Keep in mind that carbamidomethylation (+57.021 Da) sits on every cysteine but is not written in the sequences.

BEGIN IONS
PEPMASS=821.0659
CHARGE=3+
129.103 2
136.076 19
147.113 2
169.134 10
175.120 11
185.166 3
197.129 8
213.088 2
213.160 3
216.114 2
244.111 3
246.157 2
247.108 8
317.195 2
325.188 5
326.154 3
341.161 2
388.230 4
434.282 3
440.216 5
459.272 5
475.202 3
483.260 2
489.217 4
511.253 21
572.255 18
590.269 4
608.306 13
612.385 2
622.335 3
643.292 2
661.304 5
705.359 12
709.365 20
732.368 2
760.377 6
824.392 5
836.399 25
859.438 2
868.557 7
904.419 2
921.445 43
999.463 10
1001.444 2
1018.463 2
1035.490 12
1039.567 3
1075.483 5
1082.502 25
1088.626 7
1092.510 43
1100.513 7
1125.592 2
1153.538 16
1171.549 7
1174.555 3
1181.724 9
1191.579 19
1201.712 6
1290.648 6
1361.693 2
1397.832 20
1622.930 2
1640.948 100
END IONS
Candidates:
1. PVQDAPPMYTAVVGNPDSYAAAAR (99%)
Elemental formula: C108H165N29O35S; Monoisotopic mass: 2460.1744 Da; Matched intensity: 64%; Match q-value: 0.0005; From protein: Linear gramicidin synthase subunit B (lgrB1, A0ABY3YSQ8); Location: 745-768; Order taken from the database: P1-V2
Marked peaks:
mz,ion
136.076,imm Y
169.134,a2+
175.120,y1+
197.129,b2+
213.088,int(PD)
246.157,y2+
317.195,y3+
325.188,b3+
326.154,int(PPM)
388.230,y4+
440.216,b4+
459.272,y5+
483.260,a5+
489.217,int(PPMY)
511.253,b5+
590.269,int(PPMYT)
608.306,b6+
622.335,y6+
661.304,int(PPMYTA)
705.359,b7+
709.365,y7+
824.392,y8+
836.399,b8+
904.419,y9-NH3+
921.445,y9+
999.463,b9+
1018.463,y10-NH3+
1035.490,y10+
1075.483,y11-NH3+
1082.502,b10-H2O+
1092.510,y11+
1100.513,b10+
1153.538,b11-H2O+
1171.549,b11+
1174.555,y12-NH3+
1191.579,y12+
1290.648,y13+
1361.693,y14+

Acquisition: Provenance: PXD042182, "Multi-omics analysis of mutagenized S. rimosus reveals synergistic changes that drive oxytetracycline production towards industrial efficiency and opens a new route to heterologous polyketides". Sampled organism(s): Streptomyces rimosus subsp. rimosus. Conditions of this sample: material: cells. Protein digestion was performed with trypsin. Tandem mass spectra were obtained on Q Exactive HF. The software merged each recognised isotope cluster into one peak at charge 1.